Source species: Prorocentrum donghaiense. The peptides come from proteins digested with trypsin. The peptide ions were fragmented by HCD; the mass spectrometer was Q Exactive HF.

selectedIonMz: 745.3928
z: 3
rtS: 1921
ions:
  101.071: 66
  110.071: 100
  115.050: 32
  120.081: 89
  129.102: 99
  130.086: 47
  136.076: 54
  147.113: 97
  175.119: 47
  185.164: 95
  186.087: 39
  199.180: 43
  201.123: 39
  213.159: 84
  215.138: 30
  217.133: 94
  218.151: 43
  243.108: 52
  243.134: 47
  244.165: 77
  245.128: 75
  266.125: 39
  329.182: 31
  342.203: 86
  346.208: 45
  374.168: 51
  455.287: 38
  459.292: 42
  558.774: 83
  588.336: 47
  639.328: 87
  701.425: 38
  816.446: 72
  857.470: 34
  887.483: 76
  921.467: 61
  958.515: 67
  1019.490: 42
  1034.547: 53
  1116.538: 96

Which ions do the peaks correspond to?
imm(H) (110.071) | y1-H2O (129.102) | y1 (147.113) | b5 (639.328) | y6-H2O++ (342.203) | y8 (887.483) | y7 (816.446) | y9 (958.515) | imm(Q) (101.071) | b10 (1034.547) | internal GGQ (243.108) | y5 (588.336) | y1-NH3 (130.086) | y3 (346.208) | y2 (218.151) | y4 (459.292) | y2-NH3 (201.123) | internal GGA (186.087) | y6 (701.425) | y3-NH3 (329.182)

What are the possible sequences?
IM(+15.99)IHQPLGGAGGQAADIEIQAK
Posterior probability: 95%

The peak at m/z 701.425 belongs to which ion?
The peak at m/z 701.425 comes from y6, that is, the last 6 residues (IEIQAK), charge 1+.

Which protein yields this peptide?
ATP-dependent Clp protease proteolytic subunit (PCOR1329_LOCUS60856, A0ABN9VW15, Prorocentrum cordatum), residues 111 to 132.

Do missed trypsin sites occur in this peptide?
None were missed.